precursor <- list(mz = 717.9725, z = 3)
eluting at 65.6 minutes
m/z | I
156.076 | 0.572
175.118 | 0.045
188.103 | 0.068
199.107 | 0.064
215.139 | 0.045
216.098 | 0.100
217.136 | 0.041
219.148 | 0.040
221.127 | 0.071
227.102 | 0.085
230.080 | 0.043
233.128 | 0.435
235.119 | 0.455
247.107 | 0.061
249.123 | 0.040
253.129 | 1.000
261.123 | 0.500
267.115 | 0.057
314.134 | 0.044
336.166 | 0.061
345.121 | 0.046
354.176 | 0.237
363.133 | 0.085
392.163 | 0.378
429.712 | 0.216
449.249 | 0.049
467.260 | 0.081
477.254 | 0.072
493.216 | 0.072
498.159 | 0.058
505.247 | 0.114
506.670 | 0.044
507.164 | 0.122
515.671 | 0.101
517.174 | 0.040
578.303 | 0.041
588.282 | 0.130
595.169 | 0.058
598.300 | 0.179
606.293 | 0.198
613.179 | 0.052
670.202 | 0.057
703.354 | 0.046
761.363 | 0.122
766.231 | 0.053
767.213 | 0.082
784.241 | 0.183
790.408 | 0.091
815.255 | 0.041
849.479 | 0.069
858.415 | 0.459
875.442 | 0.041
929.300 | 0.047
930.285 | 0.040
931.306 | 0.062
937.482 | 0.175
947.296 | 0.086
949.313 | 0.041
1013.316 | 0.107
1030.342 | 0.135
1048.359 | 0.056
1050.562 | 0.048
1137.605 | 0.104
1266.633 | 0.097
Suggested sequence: NTM[+15.9949]C[+45.9877]TGNYTFVPYMITPH
Assignment confidence: 0.90
From protein: mitogen-activated protein kinase kinase kinase (MAP3K5, A0A8C0M897)
Residues: 195-212
Species: Canis lupus
Observed mass: 2150.896 Da
What each peak is: {"y1": 156.076, "a2": 188.103, "internal-TP": 199.107, "internal-IT": 215.139, "b2": 216.098, "internal-TF-CO": 221.127, "internal-PY-CO": 233.128, "y2-H2O": 235.119, "internal-TF": 249.123, "y2": 253.129, "internal-PY": 261.123, "y3-H2O": 336.166, "b3-H2O": 345.121, "y3": 354.176, "b3": 363.133, "internal-PYM": 392.163, "y7^2": 429.712, "y4-H2O": 449.249, "y4": 467.260, "internal-PYMI": 505.247, "b5-H2O": 595.169, "y5": 598.300, "internal-PYMIT": 606.293, "b5": 613.179, "b6": 670.202, "y6": 761.363, "b7-H2O": 766.231, "b7-NH3": 767.213, "b7": 784.241, "y7": 858.415, "b8-H2O": 929.300, "b8-NH3": 930.285, "b8": 947.296, "b9-H2O": 1030.342, "b9": 1048.359}

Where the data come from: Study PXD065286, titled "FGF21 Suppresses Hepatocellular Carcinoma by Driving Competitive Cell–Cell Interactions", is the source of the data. The sample material stems from Canis lupus familiaris. Conditions of this sample: strain: MDCK; material: cells; genotype: FLAG-tagged ASK1 stable expression with tetracycline-inducible Scrib shRNA; extract: biotin switch, anti-FLAG immunoprecipitation of ASK1, trypsin digest. Peptides were generated by digestion with trypsin. Measured on Q Exactive.